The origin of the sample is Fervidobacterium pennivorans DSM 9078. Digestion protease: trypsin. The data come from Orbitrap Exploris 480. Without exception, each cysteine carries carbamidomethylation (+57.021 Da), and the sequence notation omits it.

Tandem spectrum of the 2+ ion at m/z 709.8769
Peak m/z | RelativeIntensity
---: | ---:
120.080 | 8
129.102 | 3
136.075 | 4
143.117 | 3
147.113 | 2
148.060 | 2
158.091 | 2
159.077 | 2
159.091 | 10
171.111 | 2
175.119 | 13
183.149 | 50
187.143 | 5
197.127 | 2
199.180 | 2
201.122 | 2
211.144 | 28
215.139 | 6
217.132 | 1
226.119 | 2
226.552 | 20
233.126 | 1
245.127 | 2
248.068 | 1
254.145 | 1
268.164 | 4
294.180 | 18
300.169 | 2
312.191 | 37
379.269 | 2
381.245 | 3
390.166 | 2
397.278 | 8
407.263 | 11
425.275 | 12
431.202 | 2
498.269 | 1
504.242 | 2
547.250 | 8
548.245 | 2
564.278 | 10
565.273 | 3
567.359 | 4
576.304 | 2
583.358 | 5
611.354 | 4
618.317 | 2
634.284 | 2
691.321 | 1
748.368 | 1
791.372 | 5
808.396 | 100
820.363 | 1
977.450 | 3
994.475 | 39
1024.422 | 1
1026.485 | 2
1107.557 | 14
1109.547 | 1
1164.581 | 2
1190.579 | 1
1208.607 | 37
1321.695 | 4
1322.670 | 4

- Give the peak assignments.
  808.396,y6
183.149,a2
994.475,y7
1208.607,y9
312.191,b3
211.144,b2
294.180,b3-18
1107.557,y8
175.119,y1
425.275,b4
407.263,b4-18
564.278,y4
159.091,immonium W
120.080,immonium F
397.278,a4
547.250,y4-17
215.139,int IT
791.372,y6-17
583.358,a5
187.143,int IT-28
1321.695,y10
136.075,immonium Y
611.354,b5
977.450,y7-17
197.127,int IT-18
300.169,int LW
245.127,int PF
158.091,y1-17
390.166,int PYE
634.284,int PFPYE
498.269,int TLWP
217.132,int PF-28

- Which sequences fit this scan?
  1) PITLWPFPYER [99%]

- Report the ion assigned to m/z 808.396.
  m/z 808.396 is identified as y6, representing the last 6 residues (PFPYER), charge 1+.

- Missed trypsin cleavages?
  Zero.